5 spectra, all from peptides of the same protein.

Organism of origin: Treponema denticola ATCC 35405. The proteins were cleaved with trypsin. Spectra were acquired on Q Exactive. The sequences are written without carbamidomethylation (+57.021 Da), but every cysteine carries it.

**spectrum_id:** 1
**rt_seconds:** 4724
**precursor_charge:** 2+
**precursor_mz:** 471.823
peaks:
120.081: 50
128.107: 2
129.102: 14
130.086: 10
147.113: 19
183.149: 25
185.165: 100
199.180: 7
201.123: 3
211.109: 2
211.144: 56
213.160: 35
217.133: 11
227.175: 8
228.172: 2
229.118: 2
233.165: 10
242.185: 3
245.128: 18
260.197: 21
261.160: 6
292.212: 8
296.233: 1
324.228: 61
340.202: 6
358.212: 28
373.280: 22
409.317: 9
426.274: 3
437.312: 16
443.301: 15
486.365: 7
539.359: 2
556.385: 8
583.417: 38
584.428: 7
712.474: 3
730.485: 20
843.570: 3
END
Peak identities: 147.113 [y1], 260.197 [y2], 373.280 [y3], 486.365 [y4], 583.417 [y5], 292.212 [y5 2+], 730.485 [y6], 843.570 [y7], 213.160 [b2], 129.102 [y1-H2O], 130.086 [y1-NH3], 242.185 [y2-H2O], 185.165 [a2], 183.149 [internal PL-CO], 199.180 [internal LL-CO], 211.144 [internal PL], 217.133 [internal FP-CO], 227.175 [internal LL], 233.165 [internal LF-CO], 245.128 [internal FP], 261.160 [internal LF], 324.228 [internal PLL], 358.212 [internal LFP], 437.312 [internal PLLL], 120.081 [immonium F]
Peptide: VLFPLLLK (confidence 99%)

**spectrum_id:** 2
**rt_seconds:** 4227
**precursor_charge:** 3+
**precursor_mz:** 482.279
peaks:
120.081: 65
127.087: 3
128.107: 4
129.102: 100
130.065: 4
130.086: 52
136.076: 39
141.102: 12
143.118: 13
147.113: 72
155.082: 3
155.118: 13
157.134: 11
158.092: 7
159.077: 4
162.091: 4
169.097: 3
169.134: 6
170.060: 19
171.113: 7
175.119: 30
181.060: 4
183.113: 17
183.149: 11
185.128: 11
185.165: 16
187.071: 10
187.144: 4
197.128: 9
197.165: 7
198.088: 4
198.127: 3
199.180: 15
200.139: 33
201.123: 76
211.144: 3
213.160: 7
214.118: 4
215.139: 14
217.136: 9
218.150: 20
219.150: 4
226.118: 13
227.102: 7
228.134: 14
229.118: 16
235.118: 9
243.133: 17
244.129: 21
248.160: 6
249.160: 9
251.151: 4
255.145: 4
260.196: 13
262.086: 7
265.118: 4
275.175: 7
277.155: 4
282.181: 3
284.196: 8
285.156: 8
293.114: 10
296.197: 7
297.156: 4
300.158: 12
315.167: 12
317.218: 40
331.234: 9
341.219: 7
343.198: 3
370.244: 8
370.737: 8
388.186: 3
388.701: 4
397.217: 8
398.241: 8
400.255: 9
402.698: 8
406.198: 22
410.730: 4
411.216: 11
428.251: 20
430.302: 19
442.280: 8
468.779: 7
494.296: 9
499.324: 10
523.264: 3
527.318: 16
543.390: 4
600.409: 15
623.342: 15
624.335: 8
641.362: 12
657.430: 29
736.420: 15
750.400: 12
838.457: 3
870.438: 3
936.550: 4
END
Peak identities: 147.113 [y1], 260.196 [y2], 317.218 [y3], 430.302 [y4], 543.390 [y5], 600.409 [y6], 657.430 [y7], 244.129 [b2], 315.167 [b3], 428.251 [b4], 527.318 [b5], 641.362 [b6], 129.102 [y1-H2O], 130.086 [y1-NH3], 226.118 [b2-H2O], 227.102 [b2-NH3], 297.156 [b3-H2O], 624.335 [b6-NH3], 400.255 [a4], 499.324 [a5], 228.134 [internal GGL], 262.086 [internal M(+15.99)GG], 284.196 [internal AIV], 300.158 [internal DAI], 341.219 [internal GGLI], 398.241 [internal AIVN]
Peptide: KDAIVNM(+15.99)GGLIGIK (confidence 99%)
Likely interfering peptide: DLIEYIAK (2+), giving 218.150 [y2], 229.118 [b2], 331.234 [y3], 494.296 [y4], 623.342 [y5], 736.420 [y6]

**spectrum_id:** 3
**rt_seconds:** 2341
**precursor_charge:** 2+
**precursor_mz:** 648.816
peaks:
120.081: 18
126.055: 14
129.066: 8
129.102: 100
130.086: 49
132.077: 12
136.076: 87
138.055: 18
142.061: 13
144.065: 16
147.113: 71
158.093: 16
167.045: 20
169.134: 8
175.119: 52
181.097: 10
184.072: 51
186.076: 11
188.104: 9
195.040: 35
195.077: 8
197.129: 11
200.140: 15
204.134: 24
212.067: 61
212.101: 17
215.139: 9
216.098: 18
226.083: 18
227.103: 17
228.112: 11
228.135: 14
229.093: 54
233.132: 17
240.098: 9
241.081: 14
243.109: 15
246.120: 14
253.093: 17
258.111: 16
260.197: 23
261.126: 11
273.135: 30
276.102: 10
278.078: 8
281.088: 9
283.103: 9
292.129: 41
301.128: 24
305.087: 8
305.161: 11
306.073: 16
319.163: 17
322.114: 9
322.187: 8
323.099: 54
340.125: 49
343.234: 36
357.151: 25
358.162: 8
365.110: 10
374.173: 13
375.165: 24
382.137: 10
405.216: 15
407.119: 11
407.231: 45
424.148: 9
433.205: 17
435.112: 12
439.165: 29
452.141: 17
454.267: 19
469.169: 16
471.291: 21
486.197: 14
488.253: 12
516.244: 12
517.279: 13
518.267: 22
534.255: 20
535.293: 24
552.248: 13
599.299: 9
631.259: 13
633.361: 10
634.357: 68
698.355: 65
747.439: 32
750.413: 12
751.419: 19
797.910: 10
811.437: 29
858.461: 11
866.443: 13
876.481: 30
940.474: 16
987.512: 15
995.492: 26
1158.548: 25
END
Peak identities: 147.113 [y1], 260.197 [y2], 407.231 [y3], 535.293 [y4], 698.355 [y5], 811.437 [y6], 940.474 [y7], 229.093 [b2], 357.151 [b3], 486.197 [b4], 129.102 [y1-H2O], 130.086 [y1-NH3], 343.234 [y3-CH4SO], 471.291 [y4-CH4SO], 517.279 [y4-H2O], 518.267 [y4-NH3], 634.357 [y5-CH4SO], 747.439 [y6-CH4SO], 876.481 [y7-CH4SO], 212.067 [b2-NH3], 340.125 [b3-NH3], 469.169 [b4-NH3], 405.216 [internal IYQ], 439.165 [internal YQM(+15.99)], 534.255 [internal QEIY], 552.248 [internal IYQM(+15.99)], 136.076 [immonium Y]
Peptide: NNQEIYQM(+15.99)IK (confidence 99%)

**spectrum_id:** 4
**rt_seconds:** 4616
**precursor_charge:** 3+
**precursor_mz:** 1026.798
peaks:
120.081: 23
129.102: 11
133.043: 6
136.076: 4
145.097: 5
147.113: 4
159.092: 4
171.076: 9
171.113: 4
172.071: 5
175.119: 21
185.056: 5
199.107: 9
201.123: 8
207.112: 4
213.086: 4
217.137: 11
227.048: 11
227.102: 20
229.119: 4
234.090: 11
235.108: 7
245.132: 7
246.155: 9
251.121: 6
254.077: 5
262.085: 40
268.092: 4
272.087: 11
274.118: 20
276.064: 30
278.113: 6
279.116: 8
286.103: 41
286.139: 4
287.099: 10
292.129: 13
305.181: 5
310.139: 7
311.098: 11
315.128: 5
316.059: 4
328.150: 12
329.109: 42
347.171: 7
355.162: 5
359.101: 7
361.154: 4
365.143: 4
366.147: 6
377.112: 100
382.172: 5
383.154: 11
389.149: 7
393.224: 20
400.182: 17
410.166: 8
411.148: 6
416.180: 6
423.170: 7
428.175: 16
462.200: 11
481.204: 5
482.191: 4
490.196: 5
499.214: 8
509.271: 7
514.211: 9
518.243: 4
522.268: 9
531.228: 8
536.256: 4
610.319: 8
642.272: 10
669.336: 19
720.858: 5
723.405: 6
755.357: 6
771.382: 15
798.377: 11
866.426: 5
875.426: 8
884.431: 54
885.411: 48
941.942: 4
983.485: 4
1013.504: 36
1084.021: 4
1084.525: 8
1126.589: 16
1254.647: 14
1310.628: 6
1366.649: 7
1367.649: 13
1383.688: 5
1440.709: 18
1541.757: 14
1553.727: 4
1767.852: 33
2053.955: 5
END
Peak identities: 175.119 [y1], 246.155 [y2], 393.224 [y3], 522.268 [y4], 669.336 [y5], 798.377 [y6], 885.411 [y7], 1013.504 [y8], 1126.589 [y9], 1254.647 [y10], 1383.688 [y11], 1440.709 [y12], 720.858 [y12 2+], 1541.757 [y13], 771.382 [y13 2+], 1767.852 [y15], 884.431 [y15 2+], 941.942 [y16 2+], 2053.955 [y18], 1084.021 [y19 2+], 262.085 [b2], 377.112 [b3], 490.196 [b4], 875.426 [y15-H2O 2+], 359.101 [b3-H2O], 234.090 [a2], 462.200 [a4], 171.113 [internal IG], 172.071 [internal GN], 199.107 [internal PE-CO], 201.123 [internal DI-CO], 207.112 [internal SF-CO], 213.086 [internal DP], 217.137 [internal ML-CO], 227.102 [internal PE], 229.119 [internal DI], 235.108 [internal SF], 245.132 [internal ML], 251.121 [internal FM-CO], 274.118 [internal GSF-H2O], 276.064 [internal CD], 279.116 [internal FM], 286.139 [internal DIG], 287.099 [internal GND], 292.129 [internal GSF], 310.139 [internal PET-H2O], 315.128 [internal GEQ], 328.150 [internal PET], 366.147 [internal SFM], 389.149 [internal CDI], 400.182 [internal LGND], 416.180 [internal TGEQ], 423.170 [internal GSFM], 514.211 [internal PETGE], 642.272 [internal PETGEQ], 120.081 [immonium F], 133.043 [immonium C(cam)], 1084.525 [y19 2+ iso1]
Peptide: TCDIGSFMLGNDPETGEQIKSEFEFAR (confidence 99%)

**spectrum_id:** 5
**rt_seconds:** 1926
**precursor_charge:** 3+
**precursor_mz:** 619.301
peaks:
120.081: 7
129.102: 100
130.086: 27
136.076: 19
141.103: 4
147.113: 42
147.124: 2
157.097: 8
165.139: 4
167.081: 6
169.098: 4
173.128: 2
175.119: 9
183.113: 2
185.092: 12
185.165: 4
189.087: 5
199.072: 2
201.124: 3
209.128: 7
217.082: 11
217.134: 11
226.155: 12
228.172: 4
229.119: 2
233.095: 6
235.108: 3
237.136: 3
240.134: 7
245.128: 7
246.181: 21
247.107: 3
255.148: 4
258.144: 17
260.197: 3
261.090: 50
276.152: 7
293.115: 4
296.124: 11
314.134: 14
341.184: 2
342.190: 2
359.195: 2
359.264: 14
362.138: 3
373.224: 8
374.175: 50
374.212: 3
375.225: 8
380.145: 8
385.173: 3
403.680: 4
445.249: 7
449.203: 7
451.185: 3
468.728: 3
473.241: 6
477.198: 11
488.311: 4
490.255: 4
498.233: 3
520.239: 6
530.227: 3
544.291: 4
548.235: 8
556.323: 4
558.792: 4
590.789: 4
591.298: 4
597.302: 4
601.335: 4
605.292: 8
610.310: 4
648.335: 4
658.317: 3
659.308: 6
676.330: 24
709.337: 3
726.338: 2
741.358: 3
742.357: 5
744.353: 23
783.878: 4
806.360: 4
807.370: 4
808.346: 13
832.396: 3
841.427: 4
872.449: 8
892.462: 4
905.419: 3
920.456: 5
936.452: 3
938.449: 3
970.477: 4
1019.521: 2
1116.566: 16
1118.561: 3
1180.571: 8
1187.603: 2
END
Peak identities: 147.113 [y1], 276.152 [y2], 375.225 [y3], 490.255 [y4], 808.346 [y7], 936.452 [y8], 468.728 [y8 2+], 1180.571 [y10], 590.789 [y10 2+], 226.155 [b2], 157.097 [b3 2+], 605.292 [b5], 676.330 [b6], 920.456 [b8], 610.310 [b11 2+], 129.102 [y1-H2O], 130.086 [y1-NH3], 258.144 [y2-H2O], 744.353 [y7-CH4SO], 872.449 [y8-CH4SO], 1019.521 [y9-CH4SO], 1116.566 [y10-CH4SO], 558.792 [y10-CH4SO 2+], 1187.603 [y11-CH4SO], 807.370 [y14-NH3 2+], 209.128 [b2-NH3], 658.317 [b6-H2O], 659.308 [b6-NH3], 544.291 [b10-H2O 2+], 648.335 [a6], 892.462 [a8], 296.124 [internal PSE-H2O], 314.134 [internal PSE], 362.138 [internal M(+15.99)DV], 373.224 [internal PFK], 380.145 [internal SEY], 451.185 [internal SEYA], 477.198 [internal PSEY], 548.235 [internal PSEYA], 120.081 [immonium F], 136.076 [immonium Y]
Peptide: KPSEYAPFKGNM(+15.99)DVEK (confidence 99%)

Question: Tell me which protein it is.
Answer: Tryptophanase (tnaA, Q73R41).

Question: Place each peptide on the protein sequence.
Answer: VLFPLLLK (106-113), KPSEYAPFKGNMDVEK (148-163), KDAIVNMGGLIGIK (258-271), NNQEIYQMIK (272-281), TCDIGSFMLGNDPETGEQIKSEFEFAR (380-406).

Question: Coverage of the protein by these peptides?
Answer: Of the 459 residues in the protein, the peptides cover 75, or 16%.